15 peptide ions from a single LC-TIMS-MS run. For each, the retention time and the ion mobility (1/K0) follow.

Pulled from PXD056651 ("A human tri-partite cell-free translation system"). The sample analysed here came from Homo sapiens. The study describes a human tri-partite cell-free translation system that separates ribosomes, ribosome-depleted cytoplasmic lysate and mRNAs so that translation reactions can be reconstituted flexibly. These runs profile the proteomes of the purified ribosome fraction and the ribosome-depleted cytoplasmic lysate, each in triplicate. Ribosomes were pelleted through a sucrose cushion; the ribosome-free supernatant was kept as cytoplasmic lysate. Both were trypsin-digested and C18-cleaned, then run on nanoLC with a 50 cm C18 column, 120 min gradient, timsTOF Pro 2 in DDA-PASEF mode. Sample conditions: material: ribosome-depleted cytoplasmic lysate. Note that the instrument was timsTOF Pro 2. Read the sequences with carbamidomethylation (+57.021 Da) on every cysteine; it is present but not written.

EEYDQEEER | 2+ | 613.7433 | 12.8 min | 0.911
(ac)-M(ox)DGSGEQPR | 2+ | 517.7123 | 12.2 min | 0.809
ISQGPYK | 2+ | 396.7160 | 13.5 min | 0.713
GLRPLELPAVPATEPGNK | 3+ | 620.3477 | 71.7 min | 0.780
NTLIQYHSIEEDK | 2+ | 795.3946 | 44.2 min | 1.039
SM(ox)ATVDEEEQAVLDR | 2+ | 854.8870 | 51.8 min | 1.060
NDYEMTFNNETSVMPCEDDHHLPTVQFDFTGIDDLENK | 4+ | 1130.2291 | 101.9 min | 0.975
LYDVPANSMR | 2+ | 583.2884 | 44.7 min | 0.883
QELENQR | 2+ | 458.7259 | 9.7 min | 0.781
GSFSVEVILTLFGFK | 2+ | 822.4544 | 106.2 min | 1.066
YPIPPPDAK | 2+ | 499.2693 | 41.3 min | 0.768
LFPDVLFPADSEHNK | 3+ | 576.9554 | 83.7 min | 0.842
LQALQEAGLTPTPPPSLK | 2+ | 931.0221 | 75.8 min | 1.131
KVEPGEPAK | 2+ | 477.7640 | 9.2 min | 0.761
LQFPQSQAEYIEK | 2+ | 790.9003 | 62.3 min | 1.096